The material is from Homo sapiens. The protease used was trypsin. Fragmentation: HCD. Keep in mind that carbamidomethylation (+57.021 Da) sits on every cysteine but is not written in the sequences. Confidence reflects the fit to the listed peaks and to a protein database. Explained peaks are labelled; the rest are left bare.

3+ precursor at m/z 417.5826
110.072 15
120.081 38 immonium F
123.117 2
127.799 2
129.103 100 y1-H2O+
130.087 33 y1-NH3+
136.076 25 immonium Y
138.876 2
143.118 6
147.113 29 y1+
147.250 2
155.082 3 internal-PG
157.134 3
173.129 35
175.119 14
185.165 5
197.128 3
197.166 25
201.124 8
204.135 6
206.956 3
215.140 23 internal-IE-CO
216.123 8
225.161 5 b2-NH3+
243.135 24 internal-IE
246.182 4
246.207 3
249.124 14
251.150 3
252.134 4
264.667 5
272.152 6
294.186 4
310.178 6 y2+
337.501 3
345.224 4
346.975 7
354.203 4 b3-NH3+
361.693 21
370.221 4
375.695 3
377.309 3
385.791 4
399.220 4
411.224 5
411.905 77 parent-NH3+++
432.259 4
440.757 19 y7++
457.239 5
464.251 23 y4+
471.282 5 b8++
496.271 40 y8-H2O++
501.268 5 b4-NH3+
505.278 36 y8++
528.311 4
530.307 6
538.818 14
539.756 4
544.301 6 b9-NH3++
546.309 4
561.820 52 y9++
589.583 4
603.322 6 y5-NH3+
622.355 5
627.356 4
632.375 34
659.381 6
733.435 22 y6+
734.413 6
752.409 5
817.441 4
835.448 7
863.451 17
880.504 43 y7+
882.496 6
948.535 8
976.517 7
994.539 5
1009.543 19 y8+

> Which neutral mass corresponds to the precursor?
It is 1249.726 Da, since (m/z − 1.00728) × 3 gives that value.

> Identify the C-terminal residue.
It is lysine (K).

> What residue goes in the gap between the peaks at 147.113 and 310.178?
Gap of 163.065 observed, consistent with residue mass 163.063 for tyrosine (Y).

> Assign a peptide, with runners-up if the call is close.
KIEFLRPGYK [firm]

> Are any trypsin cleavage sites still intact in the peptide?
Missed sites: 1, after K1.

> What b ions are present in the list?
b8.

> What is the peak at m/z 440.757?
Identity of m/z 440.757: y7++ - the last 7 residues (FLRPGYK), charge 2+.